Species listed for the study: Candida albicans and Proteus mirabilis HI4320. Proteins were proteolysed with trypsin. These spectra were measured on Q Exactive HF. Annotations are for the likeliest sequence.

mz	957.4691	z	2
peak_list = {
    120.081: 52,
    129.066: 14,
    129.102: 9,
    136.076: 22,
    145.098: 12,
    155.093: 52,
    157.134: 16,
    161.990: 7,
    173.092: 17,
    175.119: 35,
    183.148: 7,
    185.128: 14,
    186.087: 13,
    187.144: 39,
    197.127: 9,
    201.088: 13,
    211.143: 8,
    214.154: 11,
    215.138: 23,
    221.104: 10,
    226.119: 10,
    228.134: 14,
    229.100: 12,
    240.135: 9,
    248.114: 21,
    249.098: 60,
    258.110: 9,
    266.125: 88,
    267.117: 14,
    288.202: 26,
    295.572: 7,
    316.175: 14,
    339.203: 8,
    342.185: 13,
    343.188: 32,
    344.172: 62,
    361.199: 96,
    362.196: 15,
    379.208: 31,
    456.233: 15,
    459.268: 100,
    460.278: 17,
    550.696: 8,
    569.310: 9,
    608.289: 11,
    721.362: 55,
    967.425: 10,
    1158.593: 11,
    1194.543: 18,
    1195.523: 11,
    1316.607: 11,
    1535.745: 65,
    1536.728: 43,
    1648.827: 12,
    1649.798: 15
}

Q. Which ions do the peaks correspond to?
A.
ion	m/z
F immonium	120.081
y1	175.119
LP-CO internal	183.148
LP internal	211.143
IN internal	228.134
PM internal	229.100
b2-H2O	248.114
b2-NH3	249.098
b2	266.125
y2	288.202
QLP internal	339.203
LPM internal	342.185
b3-H2O	361.199
b3	379.208
y4	459.268
PMINI internal	569.310
y6	721.362
y8	967.425
y10	1194.543
y13	1535.745
y14	1648.827

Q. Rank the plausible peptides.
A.
  HQLPMINIMDFDGNIR (99%)

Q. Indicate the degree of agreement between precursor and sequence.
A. From the calculated m/z, 957.4717, an error of -2.7 ppm follows.

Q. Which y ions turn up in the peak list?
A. y1, y2, y4, y6, y8, y10, y13 and y14.